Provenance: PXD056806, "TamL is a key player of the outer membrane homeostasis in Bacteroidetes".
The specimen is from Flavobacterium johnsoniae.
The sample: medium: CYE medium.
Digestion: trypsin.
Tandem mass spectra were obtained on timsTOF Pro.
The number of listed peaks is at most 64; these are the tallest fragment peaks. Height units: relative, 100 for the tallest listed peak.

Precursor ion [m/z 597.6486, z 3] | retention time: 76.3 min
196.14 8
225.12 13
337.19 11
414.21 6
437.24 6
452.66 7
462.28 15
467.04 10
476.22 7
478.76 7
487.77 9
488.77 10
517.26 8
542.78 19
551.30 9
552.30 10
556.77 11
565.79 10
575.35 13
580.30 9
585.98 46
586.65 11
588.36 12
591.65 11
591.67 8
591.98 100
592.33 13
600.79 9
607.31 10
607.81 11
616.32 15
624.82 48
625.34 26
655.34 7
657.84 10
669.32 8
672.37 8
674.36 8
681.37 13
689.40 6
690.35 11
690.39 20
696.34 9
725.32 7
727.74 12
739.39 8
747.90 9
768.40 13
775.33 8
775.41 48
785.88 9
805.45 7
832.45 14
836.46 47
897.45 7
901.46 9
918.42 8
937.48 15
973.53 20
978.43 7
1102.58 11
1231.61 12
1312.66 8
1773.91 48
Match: QIGMIFQHFNLLSSR, probability 99%
Modifications: none
Molecular formula: C81H127N23O21S
Precursor mass error: -3.2 ppm
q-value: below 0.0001
Matched peaks:
225.12  b2-17
542.78  b9-18^2+
551.30  y9^2+
575.35  y5
591.65  precursor-18^3+
591.98  precursor-17^3+
616.32  y10-17^2+
624.82  y10^2+
672.37  y6-17
681.37  y11^2+
689.40  y6
775.41  y13^2+
836.46  y7
937.48  b8-18
973.53  y8
1231.61  y10-17
1312.66  b11-17